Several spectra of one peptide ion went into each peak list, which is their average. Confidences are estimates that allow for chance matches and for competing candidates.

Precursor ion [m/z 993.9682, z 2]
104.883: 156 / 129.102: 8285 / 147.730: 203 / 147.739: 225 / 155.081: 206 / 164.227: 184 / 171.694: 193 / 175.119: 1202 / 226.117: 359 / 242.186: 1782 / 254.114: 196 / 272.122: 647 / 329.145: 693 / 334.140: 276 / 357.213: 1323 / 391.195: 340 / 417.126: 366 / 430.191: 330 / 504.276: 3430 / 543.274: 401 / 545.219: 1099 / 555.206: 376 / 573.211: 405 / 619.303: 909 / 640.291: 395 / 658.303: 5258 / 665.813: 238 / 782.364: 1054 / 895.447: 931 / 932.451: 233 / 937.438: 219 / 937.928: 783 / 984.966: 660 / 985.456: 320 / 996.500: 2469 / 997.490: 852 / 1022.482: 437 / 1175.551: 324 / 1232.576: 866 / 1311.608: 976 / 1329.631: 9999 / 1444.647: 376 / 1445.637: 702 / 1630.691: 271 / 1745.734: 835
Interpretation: LKDGEDPGY[+15.9949]TLYDLSER
Certainty: 99%
Mods: oxidation on Y9 | Matched intensity: 70% | Residues whose order the peaks leave open: G4-E5, S15-E16
Fragment annotation: 1329.631 y(11), 658.303 b(6), 504.276 y(4), 996.500 y(8), 242.186 b(2), 357.213 b(3), 175.119 y(1), 782.364 y(6), 1311.608 y(11)-H2O, 895.447 y(7), 619.303 y(5), 1232.576 y(10), 997.490 y(8) M+1, 1745.734 y(15), 984.966 p-H2O++, 543.274 b(5), 640.291 b(6)-H2O, 1444.647 y(12), 417.126 internal DGED, 391.195 y(3), 430.191 internal KDGE, 1175.551 y(9), 985.456 p-NH3++, 334.140 internal PGY[+15.9949], 1630.691 y(14), 937.438 y(16)++, 155.081 internal PG

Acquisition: The sample was prepared from Escherichia coli. Fragment ions were generated by HCD.